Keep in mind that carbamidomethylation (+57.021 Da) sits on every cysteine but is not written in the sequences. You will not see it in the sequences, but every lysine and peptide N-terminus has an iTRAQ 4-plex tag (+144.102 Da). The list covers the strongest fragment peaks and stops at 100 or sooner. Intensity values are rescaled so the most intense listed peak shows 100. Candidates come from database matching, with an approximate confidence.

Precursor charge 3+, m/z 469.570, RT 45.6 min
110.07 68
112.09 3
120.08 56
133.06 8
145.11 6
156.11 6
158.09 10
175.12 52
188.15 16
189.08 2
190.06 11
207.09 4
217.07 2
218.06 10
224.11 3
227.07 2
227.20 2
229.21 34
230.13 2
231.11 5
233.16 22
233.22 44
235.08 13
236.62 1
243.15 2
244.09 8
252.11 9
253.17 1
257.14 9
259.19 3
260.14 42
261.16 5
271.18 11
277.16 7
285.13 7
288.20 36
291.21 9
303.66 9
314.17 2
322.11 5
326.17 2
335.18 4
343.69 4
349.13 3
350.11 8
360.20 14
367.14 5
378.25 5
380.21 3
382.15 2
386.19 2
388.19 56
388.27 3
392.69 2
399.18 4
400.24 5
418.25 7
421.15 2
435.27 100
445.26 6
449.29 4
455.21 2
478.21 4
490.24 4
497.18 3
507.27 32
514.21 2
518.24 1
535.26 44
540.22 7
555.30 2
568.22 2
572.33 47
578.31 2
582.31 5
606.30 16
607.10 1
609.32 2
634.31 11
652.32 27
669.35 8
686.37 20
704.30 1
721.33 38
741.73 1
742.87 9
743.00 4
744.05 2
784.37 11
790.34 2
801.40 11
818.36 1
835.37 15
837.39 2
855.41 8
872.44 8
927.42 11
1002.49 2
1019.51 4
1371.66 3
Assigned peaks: {"y1+": 175.12, "y2+": 288.20, "y3+": 435.27, "y4+": 572.33, "y5+": 686.37, "y5++": 343.69, "y6+": 801.40, "y7+": 872.44, "y8+": 1019.51, "b1+": 260.14, "b2+": 388.19, "b3+": 535.26, "b4+": 606.30, "b5+": 721.33, "b6+": 835.37, "y1-NH3+": 158.09, "y2-NH3+": 271.18, "y3-NH3+": 418.25, "y4-NH3+": 555.30, "y5-NH3+": 669.35, "y5-NH3++": 335.18, "y6-NH3+": 784.37, "y6-NH3++": 392.69, "y7-NH3+": 855.41, "y8-NH3+": 1002.49, "b3-NH3+": 518.24, "b5-NH3+": 704.30, "b7-NH3++": 478.21, "a2+": 360.20, "a3+": 507.27, "a4+": 578.31, "internal NH-CO": 224.11, "internal FI-CO": 233.16, "internal NH": 252.11, "internal HF-CO": 257.14, "internal FI": 261.16, "internal HF": 285.13, "internal DNH": 367.14, "internal NHF": 399.18, "internal DNHF": 514.21, "immonium H": 110.07, "immonium R-NH3": 112.09, "immonium F": 120.08, "whole tag": 145.11}
Leading candidate: DQFADNHFIR [0.99]
Elemental formula: C60[13C]3H91N18[15N]O18
Calculated mass: 1405.6860 Da
Backbone bonds with an ion: 9 of 9
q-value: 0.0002
From protein: Glutamine--tRNA ligase (glnS, Q5F7G0)
Measured neutral mass: 1405.688 Da
Order not fixed by the main ion series: none

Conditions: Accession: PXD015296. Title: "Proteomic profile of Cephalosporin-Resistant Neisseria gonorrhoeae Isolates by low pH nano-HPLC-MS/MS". Sample origin: Neisseria gonorrhoeae. Recorded for this sample: material: cells; medium: GC agar; time: 20 h growth; extract: whole-cell lysate, tryptic peptides; itraq channels: reference strain ATCC 49226 (114) and three cephalosporin-resistant clinical isolates (115, 116, 117). Peptides were generated by digestion with trypsin. MS instrument: Q Exactive.